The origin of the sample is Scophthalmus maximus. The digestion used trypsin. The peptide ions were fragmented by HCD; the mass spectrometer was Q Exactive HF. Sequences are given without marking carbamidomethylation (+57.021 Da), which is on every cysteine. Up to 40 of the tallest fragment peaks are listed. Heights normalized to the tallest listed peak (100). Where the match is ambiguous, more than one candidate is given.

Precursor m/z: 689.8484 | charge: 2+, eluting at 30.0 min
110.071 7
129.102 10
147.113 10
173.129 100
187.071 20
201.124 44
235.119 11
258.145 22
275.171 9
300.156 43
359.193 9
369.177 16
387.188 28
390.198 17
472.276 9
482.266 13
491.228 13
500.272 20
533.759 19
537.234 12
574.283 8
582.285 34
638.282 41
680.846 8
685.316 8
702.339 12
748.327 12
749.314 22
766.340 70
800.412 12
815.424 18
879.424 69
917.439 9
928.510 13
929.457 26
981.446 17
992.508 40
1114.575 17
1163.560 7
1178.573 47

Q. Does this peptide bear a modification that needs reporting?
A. Yes; oxidation on M9 and deamidation on N10.

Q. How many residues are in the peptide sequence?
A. A total of 13 residues.

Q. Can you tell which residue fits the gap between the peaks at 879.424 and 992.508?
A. Gap: 113.084 | Match: leucine or isoleucine (L/I) | Residue mass: 113.084

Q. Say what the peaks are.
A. {"y1 +K": 147.113, "y3 +GA": 275.171, "y4 +N(+0.98)": 390.198, "y5 +M(+15.99)": 537.234, "y6 +T": 638.282, "y7 +Q": 766.340, "y8 +I": 879.424, "y9 +L": 992.508, "y11 +GE": 1178.573, "b2 +SL": 201.124, "b3 +G": 258.145, "b4 +E": 387.188, "b5 +L": 500.272, "y1-18": 129.102, "y6-64": 574.283, "y7-64": 702.339, "y7-18": 748.327, "y7-17": 749.314, "y8-64": 815.424, "y9-64": 928.510, "y11-64": 1114.575, "b4-18": 369.177, "b5-18": 482.266, "a2": 173.129, "a4": 359.193, "a5": 472.276, "precursor-18^2+": 680.846, "int(GE)": 187.071, "int(LGE)": 300.156}

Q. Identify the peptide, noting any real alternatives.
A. SLGELIQTM(+15.99)N(+0.98)GAK
Confidence: 99%
Not ruled out: nothing close

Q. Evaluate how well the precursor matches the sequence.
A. The theoretical value, m/z 689.8478, yields a relative error of +0.9 ppm.